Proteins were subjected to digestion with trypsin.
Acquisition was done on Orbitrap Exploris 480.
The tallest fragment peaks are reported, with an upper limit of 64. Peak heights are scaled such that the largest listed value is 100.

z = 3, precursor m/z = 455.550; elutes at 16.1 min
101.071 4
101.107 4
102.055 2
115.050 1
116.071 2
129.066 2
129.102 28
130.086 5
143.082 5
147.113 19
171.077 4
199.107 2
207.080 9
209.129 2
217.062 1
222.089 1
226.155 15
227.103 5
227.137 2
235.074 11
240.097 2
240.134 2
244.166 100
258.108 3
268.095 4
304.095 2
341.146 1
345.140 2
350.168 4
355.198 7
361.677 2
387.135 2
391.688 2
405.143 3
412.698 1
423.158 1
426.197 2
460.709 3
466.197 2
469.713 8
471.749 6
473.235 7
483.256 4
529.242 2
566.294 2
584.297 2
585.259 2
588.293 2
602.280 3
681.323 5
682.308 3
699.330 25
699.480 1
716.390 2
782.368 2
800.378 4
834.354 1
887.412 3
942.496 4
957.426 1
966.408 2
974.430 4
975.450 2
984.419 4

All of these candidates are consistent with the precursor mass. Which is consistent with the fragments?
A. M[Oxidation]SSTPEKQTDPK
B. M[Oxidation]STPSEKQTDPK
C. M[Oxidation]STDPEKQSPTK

The peptide is M[Oxidation]SSTPEKQTDPK (A). The b and y ions that match come to 8 for A, 5 for B and 2 for C.

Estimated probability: 99%
Assigned peaks: immonium Q (101.071); immonium K (101.107); immonium E (102.055); y1-H2O (129.102); y1-NH3 (130.086); y1 (147.113); b2-CH4SO (171.077); internal-TP (199.107); a2 (207.080); b2-H2O (217.062); y2-H2O (226.155); internal-PE (227.103); y2-NH3 (227.137); b2 (235.074); y2 (244.166); b3-CH4SO (258.108); b3-H2O (304.095); internal-QTD (345.140); internal-PEK (355.198); b4-H2O (405.143); b4 (423.158); y8++ (471.749); internal-KQTD (473.235); internal-PEKQ (483.256); y5 (588.293); internal-PEKQTD (699.330); y6 (716.390); y8 (942.496)